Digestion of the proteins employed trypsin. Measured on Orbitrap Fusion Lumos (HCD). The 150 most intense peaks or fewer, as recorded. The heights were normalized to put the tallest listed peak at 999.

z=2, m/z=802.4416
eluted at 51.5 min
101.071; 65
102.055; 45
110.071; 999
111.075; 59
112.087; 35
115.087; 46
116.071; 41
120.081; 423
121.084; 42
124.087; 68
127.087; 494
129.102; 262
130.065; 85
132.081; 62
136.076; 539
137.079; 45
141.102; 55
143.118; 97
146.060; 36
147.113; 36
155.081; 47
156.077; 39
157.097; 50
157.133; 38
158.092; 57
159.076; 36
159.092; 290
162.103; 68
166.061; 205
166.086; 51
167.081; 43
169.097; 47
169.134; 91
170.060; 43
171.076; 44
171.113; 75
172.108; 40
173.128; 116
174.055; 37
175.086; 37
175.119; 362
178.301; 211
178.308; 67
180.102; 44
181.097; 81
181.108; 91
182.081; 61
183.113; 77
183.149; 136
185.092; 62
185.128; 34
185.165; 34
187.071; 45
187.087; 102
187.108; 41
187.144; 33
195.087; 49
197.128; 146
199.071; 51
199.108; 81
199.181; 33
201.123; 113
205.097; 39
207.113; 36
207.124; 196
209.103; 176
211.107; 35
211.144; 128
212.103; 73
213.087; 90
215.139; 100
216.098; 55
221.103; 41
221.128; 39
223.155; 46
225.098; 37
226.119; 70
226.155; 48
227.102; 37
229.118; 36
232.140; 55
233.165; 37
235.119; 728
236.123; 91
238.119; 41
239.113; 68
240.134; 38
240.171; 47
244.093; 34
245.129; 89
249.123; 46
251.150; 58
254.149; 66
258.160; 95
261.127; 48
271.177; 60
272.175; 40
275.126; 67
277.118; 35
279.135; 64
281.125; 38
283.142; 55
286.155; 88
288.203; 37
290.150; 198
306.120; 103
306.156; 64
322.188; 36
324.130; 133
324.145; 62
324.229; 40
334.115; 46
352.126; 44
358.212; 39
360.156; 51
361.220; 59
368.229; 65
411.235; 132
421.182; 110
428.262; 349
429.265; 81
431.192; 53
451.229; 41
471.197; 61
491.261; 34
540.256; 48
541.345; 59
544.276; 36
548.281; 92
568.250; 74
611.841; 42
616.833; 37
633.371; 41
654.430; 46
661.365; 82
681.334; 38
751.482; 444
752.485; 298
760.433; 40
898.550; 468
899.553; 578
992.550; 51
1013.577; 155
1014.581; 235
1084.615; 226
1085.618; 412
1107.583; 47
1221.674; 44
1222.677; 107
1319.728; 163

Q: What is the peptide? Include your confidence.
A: {"VWPHADFPLIPVGR": "99%"}

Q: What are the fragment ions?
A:
imm. H	110.071
imm. H isotope	111.075
imm. R-NH3	112.087
imm. F	120.081
imm. F isotope	121.084
y1-NH3	158.092
imm. W	159.092
y1	175.119
y2	232.140
int(PVG)	254.149
a2	258.160
b2	286.155
int(PHA)	306.156
int(HAD)	324.130
int(PLI)	324.229
int(FPL)	358.212
int(DFP)	360.156
y4-NH3	411.235
int(PHAD)	421.182
y4	428.262
y4 isotope	429.265
int(ADFP)	431.192
int(HADF)	471.197
y5	541.345
int(PHADF)	568.250
y6	654.430
y7	751.482
y7 isotope	752.485
y8	898.550
y9	1013.577
y10	1084.615
y11	1221.674

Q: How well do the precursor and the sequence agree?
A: m/z (calc) = 802.4408; error = +1.0 ppm.